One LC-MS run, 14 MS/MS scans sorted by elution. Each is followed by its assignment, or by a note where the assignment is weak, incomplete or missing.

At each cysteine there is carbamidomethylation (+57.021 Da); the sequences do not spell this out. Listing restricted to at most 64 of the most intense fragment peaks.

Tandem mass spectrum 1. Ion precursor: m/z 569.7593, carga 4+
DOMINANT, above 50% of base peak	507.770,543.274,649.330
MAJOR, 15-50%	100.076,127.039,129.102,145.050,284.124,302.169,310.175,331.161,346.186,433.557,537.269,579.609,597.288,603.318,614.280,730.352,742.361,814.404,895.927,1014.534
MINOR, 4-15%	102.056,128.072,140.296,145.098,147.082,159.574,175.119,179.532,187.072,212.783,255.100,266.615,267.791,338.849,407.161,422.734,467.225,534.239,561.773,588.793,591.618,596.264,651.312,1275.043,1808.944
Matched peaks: no assignments
Peptide call: none found

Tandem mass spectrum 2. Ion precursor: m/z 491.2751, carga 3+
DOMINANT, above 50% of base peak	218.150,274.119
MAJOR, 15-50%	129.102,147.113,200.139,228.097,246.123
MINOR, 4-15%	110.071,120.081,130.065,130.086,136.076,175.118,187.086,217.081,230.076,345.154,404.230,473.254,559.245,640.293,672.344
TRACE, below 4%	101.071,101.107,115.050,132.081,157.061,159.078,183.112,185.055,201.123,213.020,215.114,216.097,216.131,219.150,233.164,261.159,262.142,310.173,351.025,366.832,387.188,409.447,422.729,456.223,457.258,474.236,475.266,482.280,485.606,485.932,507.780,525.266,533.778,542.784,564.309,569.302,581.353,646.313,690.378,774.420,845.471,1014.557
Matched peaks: no assignments
Peptide call: none found

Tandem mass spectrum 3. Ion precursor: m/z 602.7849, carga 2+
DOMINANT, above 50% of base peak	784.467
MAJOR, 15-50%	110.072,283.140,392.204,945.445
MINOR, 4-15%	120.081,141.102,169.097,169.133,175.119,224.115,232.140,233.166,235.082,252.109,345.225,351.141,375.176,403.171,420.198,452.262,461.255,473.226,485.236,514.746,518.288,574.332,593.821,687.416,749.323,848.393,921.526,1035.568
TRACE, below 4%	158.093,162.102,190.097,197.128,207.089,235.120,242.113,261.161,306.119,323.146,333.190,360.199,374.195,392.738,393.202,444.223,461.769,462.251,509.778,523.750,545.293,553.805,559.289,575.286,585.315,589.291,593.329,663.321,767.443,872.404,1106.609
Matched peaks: no assignments
Peptide call: none found

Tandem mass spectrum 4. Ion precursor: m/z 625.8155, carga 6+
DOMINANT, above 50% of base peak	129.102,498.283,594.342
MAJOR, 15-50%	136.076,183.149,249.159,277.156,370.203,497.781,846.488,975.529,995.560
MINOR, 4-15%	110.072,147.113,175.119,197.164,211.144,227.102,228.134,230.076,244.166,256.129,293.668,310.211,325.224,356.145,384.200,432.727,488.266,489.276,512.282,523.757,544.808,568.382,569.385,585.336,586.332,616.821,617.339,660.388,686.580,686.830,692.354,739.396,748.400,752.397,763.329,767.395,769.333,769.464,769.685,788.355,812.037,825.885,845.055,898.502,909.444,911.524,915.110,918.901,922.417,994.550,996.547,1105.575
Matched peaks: no assignments
Peptide call: unknown

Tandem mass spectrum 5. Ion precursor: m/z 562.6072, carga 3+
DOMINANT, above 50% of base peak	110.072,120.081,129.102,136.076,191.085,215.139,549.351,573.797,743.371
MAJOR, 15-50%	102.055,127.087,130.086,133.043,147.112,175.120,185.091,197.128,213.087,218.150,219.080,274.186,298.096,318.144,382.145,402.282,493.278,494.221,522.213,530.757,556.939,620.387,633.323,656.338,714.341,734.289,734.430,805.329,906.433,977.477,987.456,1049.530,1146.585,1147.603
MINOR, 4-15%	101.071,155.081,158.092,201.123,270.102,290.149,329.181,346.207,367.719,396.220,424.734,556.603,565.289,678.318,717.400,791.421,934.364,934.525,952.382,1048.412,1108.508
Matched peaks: no assignments
Peptide call: unknown
Seems to contain ions of: M(ox)AYSYFQAK [z=2] - y1 147.112, y2 218.150, b2 219.080, y3 346.207, b3 382.145, y4 493.278, y5 656.338, y6 743.371, y7 906.433, y8 977.477

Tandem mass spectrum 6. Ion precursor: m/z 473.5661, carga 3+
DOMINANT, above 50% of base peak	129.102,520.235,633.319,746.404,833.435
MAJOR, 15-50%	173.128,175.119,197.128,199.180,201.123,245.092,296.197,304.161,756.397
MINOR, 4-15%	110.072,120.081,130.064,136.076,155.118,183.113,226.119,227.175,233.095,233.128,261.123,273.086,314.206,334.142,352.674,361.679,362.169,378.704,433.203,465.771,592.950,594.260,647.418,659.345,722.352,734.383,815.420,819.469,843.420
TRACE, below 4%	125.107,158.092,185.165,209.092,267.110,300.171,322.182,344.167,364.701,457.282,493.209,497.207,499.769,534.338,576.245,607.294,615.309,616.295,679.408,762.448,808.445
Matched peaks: no assignments
Peptide call: no peptide assigned
Seems to contain ions of: LSILSEER [z=2] - y1 175.119, b2 201.123, y2 304.161, b3 314.206, y3 433.203, y4 520.235, y5 633.319, y6 746.404, y7 833.435

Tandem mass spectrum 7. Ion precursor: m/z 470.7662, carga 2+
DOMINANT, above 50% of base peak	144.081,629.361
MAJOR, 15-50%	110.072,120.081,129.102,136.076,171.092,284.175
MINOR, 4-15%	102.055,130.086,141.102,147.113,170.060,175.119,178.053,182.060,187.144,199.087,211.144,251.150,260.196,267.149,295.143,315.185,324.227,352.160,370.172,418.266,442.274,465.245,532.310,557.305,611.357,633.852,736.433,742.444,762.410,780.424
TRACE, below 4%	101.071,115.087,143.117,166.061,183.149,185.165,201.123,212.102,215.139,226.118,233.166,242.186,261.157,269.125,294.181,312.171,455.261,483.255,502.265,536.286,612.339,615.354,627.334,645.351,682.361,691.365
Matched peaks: no assignments
Peptide call: no peptide assigned

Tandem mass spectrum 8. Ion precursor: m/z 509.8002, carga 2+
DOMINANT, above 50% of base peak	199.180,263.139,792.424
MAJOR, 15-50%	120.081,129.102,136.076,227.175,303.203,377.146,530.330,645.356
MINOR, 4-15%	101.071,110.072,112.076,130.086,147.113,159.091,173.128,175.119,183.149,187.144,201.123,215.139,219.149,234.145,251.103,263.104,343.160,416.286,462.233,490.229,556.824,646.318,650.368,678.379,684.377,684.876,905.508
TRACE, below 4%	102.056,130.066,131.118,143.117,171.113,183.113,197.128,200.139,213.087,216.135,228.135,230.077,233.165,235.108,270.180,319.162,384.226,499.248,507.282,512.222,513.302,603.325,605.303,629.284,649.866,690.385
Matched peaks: no assignments
Peptide call: no peptide assigned

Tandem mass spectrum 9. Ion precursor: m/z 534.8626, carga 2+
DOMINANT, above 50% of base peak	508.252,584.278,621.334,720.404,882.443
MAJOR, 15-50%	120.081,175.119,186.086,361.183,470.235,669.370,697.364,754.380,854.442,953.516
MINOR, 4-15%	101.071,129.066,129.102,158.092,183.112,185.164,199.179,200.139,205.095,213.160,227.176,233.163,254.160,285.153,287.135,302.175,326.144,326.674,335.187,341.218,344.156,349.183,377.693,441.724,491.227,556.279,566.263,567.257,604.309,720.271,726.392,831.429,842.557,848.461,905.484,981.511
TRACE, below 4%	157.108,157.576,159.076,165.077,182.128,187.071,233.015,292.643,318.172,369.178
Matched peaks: no assignments
Peptide call: no reliable match

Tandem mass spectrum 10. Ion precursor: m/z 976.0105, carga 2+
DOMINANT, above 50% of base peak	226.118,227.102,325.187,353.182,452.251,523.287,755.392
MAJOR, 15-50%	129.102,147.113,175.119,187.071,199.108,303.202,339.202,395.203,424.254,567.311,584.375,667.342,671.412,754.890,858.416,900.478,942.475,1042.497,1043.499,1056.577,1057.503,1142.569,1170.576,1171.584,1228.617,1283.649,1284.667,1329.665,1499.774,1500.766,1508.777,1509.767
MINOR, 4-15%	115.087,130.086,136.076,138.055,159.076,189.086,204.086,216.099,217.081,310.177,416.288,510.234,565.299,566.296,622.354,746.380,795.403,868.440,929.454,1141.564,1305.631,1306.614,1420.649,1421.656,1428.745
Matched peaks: no assignments
Peptide call: no peptide assigned
Seems to contain ions of: SEPEPQILDFQTQQYK [z=2] - y1 147.113, b2 217.081, y2 310.177, y4 566.296, y5 667.342, y6 795.403, y9 1170.576, y12 1508.777

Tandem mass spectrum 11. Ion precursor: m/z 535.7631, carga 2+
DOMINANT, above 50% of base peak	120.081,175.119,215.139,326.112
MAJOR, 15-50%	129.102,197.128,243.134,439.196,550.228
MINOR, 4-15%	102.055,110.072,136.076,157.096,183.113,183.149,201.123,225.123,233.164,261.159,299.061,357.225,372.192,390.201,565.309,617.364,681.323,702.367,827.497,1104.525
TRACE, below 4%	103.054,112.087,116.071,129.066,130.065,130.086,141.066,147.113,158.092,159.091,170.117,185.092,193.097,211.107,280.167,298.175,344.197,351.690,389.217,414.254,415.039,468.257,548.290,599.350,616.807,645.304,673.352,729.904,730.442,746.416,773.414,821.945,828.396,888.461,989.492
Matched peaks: no assignments
Peptide call: none found

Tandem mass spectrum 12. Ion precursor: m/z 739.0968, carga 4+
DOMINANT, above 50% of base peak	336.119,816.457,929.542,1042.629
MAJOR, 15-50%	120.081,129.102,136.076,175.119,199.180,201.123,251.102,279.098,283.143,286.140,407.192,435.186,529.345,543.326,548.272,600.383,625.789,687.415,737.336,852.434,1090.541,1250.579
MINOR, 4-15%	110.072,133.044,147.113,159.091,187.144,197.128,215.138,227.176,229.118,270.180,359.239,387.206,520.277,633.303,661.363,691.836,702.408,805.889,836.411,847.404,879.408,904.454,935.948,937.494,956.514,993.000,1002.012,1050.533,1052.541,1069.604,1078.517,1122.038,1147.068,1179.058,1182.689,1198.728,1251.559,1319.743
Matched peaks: no assignments
Peptide call: unknown
Seems to contain ions of: DYGVLLESAGIALR [z=2] - y1 175.119, b2 279.098, b3 336.119, y3 359.239, b4 435.186, y5 529.345, b5 548.272, y6 600.383, y7 687.415, y8 816.457, y9 929.542, y10 1042.629

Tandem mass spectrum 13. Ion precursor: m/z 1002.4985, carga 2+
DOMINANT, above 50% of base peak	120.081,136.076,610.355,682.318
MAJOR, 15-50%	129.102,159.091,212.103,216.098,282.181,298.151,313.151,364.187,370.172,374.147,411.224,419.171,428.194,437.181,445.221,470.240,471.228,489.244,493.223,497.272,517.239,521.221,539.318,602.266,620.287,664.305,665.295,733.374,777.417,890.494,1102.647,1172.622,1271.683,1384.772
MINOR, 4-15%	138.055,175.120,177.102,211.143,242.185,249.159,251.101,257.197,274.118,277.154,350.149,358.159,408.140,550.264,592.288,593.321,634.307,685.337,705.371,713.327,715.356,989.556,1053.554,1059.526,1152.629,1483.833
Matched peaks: no assignments
Peptide call: no reliable match
Seems to contain ions of: GMGGAFVLVLYDEIKKYT [z=2] - b5 374.147, y3 411.224, b6 521.221, y4 539.318, b7 620.287, b8 733.374, y9 1172.622, y10 1271.683, y11 1384.772, y12 1483.833

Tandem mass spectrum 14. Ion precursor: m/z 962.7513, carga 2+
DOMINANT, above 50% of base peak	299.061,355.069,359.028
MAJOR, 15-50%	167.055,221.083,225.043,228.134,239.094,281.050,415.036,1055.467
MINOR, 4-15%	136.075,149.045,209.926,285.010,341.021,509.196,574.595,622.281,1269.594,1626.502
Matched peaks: no assignments
Peptide call: no reliable match

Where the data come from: The origin of the sample is Mus musculus. Sample conditions: genotype: wild type; material: kidney; extract: integral membrane fraction (carbonate-extracted); time: adult. The protease used was trypsin.